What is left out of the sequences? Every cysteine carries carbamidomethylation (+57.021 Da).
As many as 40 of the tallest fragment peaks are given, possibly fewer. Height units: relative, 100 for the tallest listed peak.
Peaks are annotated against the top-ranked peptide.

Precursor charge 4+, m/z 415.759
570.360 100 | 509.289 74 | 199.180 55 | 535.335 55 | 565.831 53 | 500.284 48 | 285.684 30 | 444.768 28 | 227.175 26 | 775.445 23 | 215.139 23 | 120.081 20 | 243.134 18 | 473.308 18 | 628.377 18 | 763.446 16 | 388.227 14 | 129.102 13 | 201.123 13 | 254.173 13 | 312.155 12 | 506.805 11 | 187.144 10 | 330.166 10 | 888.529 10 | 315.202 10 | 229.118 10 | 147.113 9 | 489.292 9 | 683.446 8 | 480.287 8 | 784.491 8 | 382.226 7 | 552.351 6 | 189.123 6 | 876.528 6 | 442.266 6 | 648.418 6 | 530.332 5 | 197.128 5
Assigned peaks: y1-H2O 129.102; y1 147.113; y5(2+) 285.684; internal DLT-H2O 312.155; internal DLT 330.166; b7(2+) 382.226; y4 473.308; b9-H2O(2+) 480.287; b9(2+) 489.292; y9(2+) 506.805; y14(3+) 530.332; b5 535.335; y5-H2O 552.351; y5 570.360; b6 648.418; y6 683.446; b7 763.446; y7 784.491; b8 876.528
Putative IDs: {"APRPLIDLTIPPKTK": "99%"}
Mods: none
Cleavages seen: 9 of 14

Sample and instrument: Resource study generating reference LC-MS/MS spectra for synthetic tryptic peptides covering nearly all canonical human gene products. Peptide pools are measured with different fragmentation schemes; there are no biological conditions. Sample conditions: run type: standard. Fragmentation by HCD. The sample consists of synthetic peptides.